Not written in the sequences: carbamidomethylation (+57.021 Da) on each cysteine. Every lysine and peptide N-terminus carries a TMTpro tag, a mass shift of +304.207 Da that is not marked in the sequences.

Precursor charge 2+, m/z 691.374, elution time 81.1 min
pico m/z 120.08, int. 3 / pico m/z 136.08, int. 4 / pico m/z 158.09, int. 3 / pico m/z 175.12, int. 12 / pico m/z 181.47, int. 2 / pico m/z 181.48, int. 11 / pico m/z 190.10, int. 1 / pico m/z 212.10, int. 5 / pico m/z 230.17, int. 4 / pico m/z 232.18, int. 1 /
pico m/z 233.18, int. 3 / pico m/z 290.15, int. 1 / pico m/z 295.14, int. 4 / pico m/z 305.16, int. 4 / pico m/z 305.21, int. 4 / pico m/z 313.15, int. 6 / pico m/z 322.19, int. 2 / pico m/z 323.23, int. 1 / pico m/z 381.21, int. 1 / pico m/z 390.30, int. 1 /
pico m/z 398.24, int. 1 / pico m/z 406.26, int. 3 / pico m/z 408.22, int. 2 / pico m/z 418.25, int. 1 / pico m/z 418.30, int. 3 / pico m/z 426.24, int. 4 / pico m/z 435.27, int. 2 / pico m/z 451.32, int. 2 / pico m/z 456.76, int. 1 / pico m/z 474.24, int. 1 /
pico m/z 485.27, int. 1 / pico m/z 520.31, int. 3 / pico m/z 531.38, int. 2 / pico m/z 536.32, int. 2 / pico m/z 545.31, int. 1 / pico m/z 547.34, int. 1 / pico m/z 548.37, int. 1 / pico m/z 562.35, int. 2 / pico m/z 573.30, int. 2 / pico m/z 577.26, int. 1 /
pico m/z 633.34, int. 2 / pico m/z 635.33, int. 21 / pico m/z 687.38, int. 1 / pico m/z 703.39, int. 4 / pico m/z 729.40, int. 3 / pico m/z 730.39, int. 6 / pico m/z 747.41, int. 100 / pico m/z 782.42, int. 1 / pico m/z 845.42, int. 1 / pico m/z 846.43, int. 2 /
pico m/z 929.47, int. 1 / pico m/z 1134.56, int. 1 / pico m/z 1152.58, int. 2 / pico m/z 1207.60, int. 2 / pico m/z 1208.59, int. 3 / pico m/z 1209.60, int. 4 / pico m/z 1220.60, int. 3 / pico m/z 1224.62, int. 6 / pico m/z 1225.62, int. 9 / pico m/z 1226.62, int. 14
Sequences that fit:
1) TNDPNTLFR - firm
Mods: only the fixed ones; Chemical formula: C54[13C]7H97N15[15N]2O19; Intensity explained: 66%; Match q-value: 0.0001; Species: Mus musculus; Precursor neutral mass: 1380.733 Da; Order not fixed by the main ion series: P4-N5
Labelled peaks:
- 120.08: Imm-F
- 158.09: y1-NH3
- 175.12: y1
- 212.10: internal PN
- 295.14: internal PNT-H2O
- 305.16: y2-NH3
- 305.21: whole tag
- 313.15: internal PNT
- 322.19: y2
- 406.26: b1
- 418.25: y3-NH3
- 426.24: internal PNTL
- 435.27: y3
- 520.31: b2
- 536.32: y4
- 573.30: internal PNTLF
- 633.34: y5-NH3
- 635.33: b3
- 729.40: y6-H2O
- 730.39: y6-NH3
- 747.41: y6
- 845.42: y7-NH3
- 846.43: b5
- 929.47: b6-H2O

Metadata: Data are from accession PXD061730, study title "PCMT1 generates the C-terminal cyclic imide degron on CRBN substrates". Species in the dataset: Homo sapiens and Mus musculus. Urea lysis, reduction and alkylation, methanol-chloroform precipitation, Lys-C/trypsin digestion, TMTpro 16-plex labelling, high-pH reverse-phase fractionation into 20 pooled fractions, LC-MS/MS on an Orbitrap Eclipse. The sample: run type: fraction series; material: hippocampus; tmt channels: wild type and Crbn knockout mice (4 each); fraction: 7. Protease: trypsin. These are HCD spectra acquired on Orbitrap Eclipse.